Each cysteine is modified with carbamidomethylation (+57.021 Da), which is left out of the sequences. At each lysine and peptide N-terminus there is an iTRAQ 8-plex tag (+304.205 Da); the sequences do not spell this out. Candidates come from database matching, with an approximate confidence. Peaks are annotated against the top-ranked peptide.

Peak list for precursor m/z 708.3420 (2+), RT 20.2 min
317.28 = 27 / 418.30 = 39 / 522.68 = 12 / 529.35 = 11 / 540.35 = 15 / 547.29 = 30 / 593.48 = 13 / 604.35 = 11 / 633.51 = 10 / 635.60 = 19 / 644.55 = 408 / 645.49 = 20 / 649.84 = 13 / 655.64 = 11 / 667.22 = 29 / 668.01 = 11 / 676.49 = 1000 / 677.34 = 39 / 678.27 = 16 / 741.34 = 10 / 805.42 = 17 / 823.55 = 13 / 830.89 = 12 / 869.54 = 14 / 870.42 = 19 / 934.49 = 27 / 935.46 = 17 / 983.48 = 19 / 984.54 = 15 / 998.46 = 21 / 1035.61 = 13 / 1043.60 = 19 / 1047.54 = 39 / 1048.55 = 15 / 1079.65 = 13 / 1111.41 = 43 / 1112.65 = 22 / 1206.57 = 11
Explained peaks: [(317.28, "y3 +AAR"), (998.46, "y8"), (418.30, "b1 +L"), (547.29, "b2 +E"), (676.49, "b3-H2O"), (677.34, "b3-H2O M+1")]
Likeliest peptide: LEM[+15.9949]EM[+15.9949]EAAR
Confidence: strong
Modified residues: oxidation on M3 and oxidation on M5
Elemental formula: C50[13C]7H98N15[15N]O21S2
Calculated mass: 1414.6739 Da
Error: -3.1 ppm
Cleavages seen: 3 of 8
Neutral mass: 1414.669 Da

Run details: Sample: Rattus rattus. Sample conditions: material: INS-1E insulinoma cells; strain: INS-1E. The protease here was trypsin. MS instrument: LTQ Orbitrap Velos | fragmentation: CID. Low-resolution MS/MS; allow 0.5 m/z on fragment masses.